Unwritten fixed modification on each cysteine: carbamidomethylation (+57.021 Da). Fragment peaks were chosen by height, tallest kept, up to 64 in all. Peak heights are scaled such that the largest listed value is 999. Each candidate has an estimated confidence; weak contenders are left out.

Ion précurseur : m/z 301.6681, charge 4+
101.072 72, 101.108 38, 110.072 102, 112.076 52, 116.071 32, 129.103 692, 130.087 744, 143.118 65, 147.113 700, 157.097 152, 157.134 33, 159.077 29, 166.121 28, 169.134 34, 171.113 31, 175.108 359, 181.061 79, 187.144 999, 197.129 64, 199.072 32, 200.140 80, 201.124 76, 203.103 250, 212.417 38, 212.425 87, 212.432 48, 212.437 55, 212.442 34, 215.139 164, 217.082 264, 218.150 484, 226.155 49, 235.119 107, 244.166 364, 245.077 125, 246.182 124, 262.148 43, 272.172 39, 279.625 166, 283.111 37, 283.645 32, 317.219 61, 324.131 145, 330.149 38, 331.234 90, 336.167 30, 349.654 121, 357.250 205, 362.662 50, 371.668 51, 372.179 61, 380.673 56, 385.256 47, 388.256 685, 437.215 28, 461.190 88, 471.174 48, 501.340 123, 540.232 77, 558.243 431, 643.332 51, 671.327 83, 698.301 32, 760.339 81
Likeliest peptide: TTPHHADLLAK
Confidence: 99%
Modifications: none; Formula: C53H86N16O16; Precursor error: +2.1 ppm; Termini: one end was not made by the enzyme; Residues whose order the peaks leave open: P3-H4, H5-D7
Ions assigned: 101.108 immonium K, 110.072 immonium H, 129.103 y1-H2O, 130.087 y1-NH3, 147.113 y1, 166.121 y3++, 175.108 a2, 200.140 y2-H2O, 201.124 y2-NH3, 203.103 b2, 218.150 y2, 324.131 HAD internal, 331.234 y3, 336.167 TPH internal, 371.668 b7-H2O++, 372.179 PHH internal, 380.673 b7++, 437.215 b4, 461.190 HHAD internal, 558.243 PHHAD internal, 671.327 PHHADL internal, 760.339 b7

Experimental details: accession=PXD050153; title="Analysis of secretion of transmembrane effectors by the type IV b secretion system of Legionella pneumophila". The sample was prepared from Legionella pneumophila. Digest: trypsin. Instrument: Q Exactive; fragmentation: HCD.